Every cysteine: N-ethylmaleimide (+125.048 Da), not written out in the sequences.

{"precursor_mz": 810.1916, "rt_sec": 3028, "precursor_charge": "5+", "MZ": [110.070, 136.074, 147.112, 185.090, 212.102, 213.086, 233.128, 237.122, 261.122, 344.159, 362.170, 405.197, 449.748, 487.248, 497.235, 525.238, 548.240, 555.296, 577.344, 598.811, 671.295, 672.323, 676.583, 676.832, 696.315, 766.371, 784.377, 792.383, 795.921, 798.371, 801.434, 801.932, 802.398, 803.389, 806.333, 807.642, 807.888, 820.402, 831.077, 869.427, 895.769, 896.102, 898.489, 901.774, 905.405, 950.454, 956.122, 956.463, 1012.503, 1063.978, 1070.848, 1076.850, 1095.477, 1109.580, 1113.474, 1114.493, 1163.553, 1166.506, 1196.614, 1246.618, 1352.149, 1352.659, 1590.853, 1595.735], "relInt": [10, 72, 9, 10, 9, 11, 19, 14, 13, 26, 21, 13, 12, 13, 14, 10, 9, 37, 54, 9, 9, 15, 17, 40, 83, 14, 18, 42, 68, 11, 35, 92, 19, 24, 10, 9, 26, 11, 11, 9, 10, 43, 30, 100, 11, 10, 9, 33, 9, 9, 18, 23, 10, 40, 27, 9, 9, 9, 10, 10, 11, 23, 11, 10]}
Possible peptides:
1. ASTSSVSSLPYTYPDTSSSQAHTTPPSLSPNPSHPPVHK - 0.90
Elemental formula: C176H268N48O62
Error: -1.9 ppm
Matched intensity: 50%
Bond coverage: 12 of 38
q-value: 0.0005
Peaks accounted for:
110.070,imm. H
136.074,imm. Y
147.112,y1
185.090,internal PS
212.102,internal PN
213.086,internal PD
233.128,internal PY-CO
261.122,internal PY
344.159,internal PYT-H2O
362.170,internal PYT
449.748,y8++
555.296,y10++
577.344,y5
598.811,y11++
795.921,y15++
801.434,y7
802.398,b9-H2O
820.402,b9
831.077,y24+++
869.427,y25+++
898.489,y8
901.774,y26+++
956.122,y27+++
1109.580,y10
1163.553,b12-H2O
1196.614,y11
1352.149,y26++
1352.659,y26++ iso1
1590.853,y15

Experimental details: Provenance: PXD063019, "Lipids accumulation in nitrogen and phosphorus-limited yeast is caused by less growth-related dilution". The study covers Yarrowia lipolytica and Rhodotorula toruloides. Conditions of this sample: strain: IFO0880; material: cells; method: label-free data-dependent acquisition, Orbitrap Fusion Lumos. Proteolytic enzyme: trypsin. Note that fragmentation was by HCD.